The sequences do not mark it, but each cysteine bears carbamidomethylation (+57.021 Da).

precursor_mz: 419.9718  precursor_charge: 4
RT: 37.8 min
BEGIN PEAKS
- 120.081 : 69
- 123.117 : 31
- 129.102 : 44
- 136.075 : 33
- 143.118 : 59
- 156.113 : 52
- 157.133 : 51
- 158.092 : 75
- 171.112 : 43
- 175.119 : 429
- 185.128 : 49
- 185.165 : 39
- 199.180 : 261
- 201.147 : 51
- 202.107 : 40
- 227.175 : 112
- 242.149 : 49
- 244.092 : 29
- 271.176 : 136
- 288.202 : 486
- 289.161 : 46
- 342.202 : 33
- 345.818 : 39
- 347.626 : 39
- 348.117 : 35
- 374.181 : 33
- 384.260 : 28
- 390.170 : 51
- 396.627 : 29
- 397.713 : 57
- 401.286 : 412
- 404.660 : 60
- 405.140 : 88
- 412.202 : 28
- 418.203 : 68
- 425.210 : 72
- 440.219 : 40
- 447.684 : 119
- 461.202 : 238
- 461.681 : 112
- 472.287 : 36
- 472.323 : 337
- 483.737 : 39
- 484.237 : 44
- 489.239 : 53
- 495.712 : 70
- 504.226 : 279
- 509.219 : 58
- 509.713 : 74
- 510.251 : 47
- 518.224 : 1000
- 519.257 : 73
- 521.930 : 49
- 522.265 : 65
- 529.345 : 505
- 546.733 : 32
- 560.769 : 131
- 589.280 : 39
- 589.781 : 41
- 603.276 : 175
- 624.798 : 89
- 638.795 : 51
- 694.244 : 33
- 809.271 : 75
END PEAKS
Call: LLDQAVAGDNIGALLR + a calcium ion in place of two protons (+37.947 Da) (site open) (prob. 0.90)
Source protein: Elongation factor Tu (tuf, A3DJ00)
Residues: 271-286
Observed mass: 1675.858 Da
Annotation: 529.345 y5, 288.202 y2, 175.119 y1, 401.286 y3, 472.323 y4, 199.180 a2, 271.176 y2-NH3, 227.175 b2, 158.092 y1-NH3, 519.257 y10²⁺, 143.118 AV-CO internal, 201.147 y3²⁺, 157.133 AL-CO internal, 185.128 AL internal, 242.149 AVA internal, 510.251 y10-H2O²⁺, 484.237 y9²⁺ M+1, 171.112 AV internal, 483.737 y9²⁺, 342.202 b3, 244.092 DQ internal, 384.260 y3-NH3

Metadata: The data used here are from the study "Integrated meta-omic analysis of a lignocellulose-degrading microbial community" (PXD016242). Recorded for this sample: organism: SEM1b microbial consortium (Ruminiclostridium thermocellum, Coprothermobacter proteolyticus, Methanothermobacter thermautotrophicus and others); material: cells from culture; medium: spruce cellulose medium; time: 18 h. The peptides come from proteins digested with trypsin. Instrument: Q Exactive, HCD.